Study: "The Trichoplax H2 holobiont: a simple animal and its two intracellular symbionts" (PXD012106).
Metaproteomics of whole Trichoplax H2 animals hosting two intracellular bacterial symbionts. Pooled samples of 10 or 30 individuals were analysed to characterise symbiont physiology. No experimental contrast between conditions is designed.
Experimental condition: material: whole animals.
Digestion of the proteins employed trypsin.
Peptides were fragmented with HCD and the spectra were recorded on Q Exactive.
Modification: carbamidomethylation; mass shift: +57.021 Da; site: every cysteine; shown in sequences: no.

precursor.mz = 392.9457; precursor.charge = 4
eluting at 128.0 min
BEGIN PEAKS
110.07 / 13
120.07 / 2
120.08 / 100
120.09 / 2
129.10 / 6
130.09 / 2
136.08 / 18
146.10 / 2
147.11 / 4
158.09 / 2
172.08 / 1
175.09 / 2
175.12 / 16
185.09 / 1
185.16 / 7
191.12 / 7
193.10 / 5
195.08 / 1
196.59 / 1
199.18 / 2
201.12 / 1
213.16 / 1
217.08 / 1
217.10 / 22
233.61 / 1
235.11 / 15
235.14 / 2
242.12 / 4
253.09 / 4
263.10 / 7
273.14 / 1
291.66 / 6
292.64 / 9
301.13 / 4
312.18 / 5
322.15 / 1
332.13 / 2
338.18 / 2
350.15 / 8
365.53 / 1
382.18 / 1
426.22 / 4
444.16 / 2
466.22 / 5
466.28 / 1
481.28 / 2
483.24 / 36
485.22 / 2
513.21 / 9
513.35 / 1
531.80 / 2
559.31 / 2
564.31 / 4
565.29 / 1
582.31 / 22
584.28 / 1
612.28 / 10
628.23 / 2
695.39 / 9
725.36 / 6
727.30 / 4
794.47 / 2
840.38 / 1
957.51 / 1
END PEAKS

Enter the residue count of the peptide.
The peptide has 13 residues.

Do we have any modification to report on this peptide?
The answer is no.

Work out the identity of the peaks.
mz,ion
175.12,y1
312.18,y2
426.22,y3
483.24,y4
242.12,y4++
582.31,y5
291.66,y5++
695.39,y6
365.53,y9+++
263.10,b2
158.09,y1-NH3
466.22,y4-NH3
233.61,y4-NH3++
565.29,y5-NH3
235.11,a2
185.16,VL-CO internal
213.16,VL internal
253.09,DH internal
273.14,HY-CO internal
301.13,HY internal
350.15,PDH internal
513.21,PDHY internal
612.28,PDHYV internal
725.36,PDHYVL internal
110.07,immonium H
120.08,immonium F
136.08,immonium Y

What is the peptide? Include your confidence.
FDPDHYVLVGNHR
Confidence: near certain, 99%

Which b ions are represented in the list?
b2.

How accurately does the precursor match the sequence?
Calculated m/z: 392.9456; error: +0.3 ppm.

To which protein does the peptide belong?
glutamate carboxypeptidase II (TRIADDRAFT_64334, B3SAI0, Trichoplax adhaerens), residues 295 to 307.